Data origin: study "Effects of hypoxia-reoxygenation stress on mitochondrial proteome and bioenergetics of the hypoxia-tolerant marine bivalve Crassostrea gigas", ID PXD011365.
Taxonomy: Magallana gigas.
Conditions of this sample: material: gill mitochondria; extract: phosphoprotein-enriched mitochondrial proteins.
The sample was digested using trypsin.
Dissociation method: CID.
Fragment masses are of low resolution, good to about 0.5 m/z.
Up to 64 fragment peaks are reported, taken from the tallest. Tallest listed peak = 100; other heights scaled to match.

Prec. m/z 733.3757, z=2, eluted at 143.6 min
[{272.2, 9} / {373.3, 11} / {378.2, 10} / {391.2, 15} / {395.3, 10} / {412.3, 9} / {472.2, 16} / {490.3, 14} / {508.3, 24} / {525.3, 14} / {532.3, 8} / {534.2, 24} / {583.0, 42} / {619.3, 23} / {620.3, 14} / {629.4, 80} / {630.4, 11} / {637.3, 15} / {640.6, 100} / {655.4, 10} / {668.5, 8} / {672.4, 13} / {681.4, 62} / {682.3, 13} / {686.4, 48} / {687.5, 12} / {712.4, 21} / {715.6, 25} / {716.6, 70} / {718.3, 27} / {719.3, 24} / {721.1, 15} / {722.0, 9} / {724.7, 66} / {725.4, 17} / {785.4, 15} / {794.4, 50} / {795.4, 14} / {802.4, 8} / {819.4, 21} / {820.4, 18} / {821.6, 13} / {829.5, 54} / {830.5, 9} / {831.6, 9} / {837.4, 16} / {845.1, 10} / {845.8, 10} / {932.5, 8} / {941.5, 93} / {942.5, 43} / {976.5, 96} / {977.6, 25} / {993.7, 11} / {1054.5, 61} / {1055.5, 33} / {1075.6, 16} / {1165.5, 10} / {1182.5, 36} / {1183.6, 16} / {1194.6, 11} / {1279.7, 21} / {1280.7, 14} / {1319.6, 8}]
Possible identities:
* WPQLFIFSNADK: secure, 99%
Formula: C71H100N16O18
Theoretical neutral mass: 1464.7402 Da
Intensity explained: 46%
Bond coverage: 8 of 11
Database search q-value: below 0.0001
Peak annotations:
[{272.2, 9} n/a / {373.3, 11} n/a / {378.2, 10} n/a / {391.2, 15} n/a / {395.3, 10} n/a / {412.3, 9} b3 / {472.2, 16} n/a / {490.3, 14} n/a / {508.3, 24} b4-NH3 / {525.3, 14} b4 / {532.3, 8} n/a / {534.2, 24} y5 / {583.0, 42} n/a / {619.3, 23} n/a / {620.3, 14} n/a / {629.4, 80} n/a / {630.4, 11} n/a / {637.3, 15} n/a / {640.6, 100} y11²⁺ / {655.4, 10} b5-NH3 / {668.5, 8} n/a / {672.4, 13} b5 / {681.4, 62} y6 / {682.3, 13} y6 iso1 / {686.4, 48} n/a / {687.5, 12} n/a / {712.4, 21} n/a / {715.6, 25} n/a / {716.6, 70} n/a / {718.3, 27} n/a / {719.3, 24} n/a / {721.1, 15} n/a / {722.0, 9} n/a / {724.7, 66} precursor-H2O²⁺ / {725.4, 17} n/a / {785.4, 15} b6 / {794.4, 50} y7 / {795.4, 14} y7 iso1 / {802.4, 8} n/a / {819.4, 21} n/a / {820.4, 18} n/a / {821.6, 13} n/a / {829.5, 54} n/a / {830.5, 9} n/a / {831.6, 9} n/a / {837.4, 16} n/a / {845.1, 10} n/a / {845.8, 10} n/a / {932.5, 8} b7 / {941.5, 93} y8 / {942.5, 43} y8 iso1 / {976.5, 96} n/a / {977.6, 25} n/a / {993.7, 11} n/a / {1054.5, 61} y9 / {1055.5, 33} y9 iso1 / {1075.6, 16} n/a / {1165.5, 10} y10-NH3 / {1182.5, 36} y10 / {1183.6, 16} y10 iso1 / {1194.6, 11} n/a / {1279.7, 21} y11 / {1280.7, 14} y11 iso1 / {1319.6, 8} b11]